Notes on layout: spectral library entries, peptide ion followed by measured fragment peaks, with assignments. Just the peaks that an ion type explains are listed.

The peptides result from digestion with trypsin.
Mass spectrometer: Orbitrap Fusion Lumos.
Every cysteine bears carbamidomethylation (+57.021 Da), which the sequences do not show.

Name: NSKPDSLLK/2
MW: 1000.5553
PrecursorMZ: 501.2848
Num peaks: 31
129.102 67 y1-H2O
130.086 11 y1-NH3
147.113 25 y1
174.088 7 a2
198.123 3 internal-SK-H2O
199.180 5 internal-LL-CO
202.082 5 b2
213.086 2 internal-PD
216.134 12 internal-SK
227.175 3 internal-LL
260.196 10 y2
300.118 5 internal-PDS
312.166 3 b3-H2O
313.150 5 b3-NH3
330.177 2 b3
336.701 3 y6^2+
392.235 2 y7-NH3^2+
413.202 13 internal-PDSL
460.313 11 y4
492.277 4 p-H2O^2+
526.287 9 internal-PDSLL
575.338 3 y5
629.292 3 b6
654.385 5 y6-H2O
672.392 100 y6
724.368 4 b7-H2O
725.354 2 b7-NH3
742.374 9 b7
800.485 24 y7
855.449 2 b8
887.519 14 y8
Est. probability: 0.99

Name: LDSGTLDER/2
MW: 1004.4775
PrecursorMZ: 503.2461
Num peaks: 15
102.055 2 imm(E)
175.119 16 y1
201.123 27 a2
229.118 26 b2
304.161 51 y2
380.185 5 y7-H2O^2+
419.187 9 y3
456.207 5 b5-H2O
532.267 12 y4
633.319 10 y5
690.342 22 y6
759.363 6 y7-H2O
777.371 100 y7
874.392 19 y8-H2O
892.399 55 y8
Est. probability: 0.99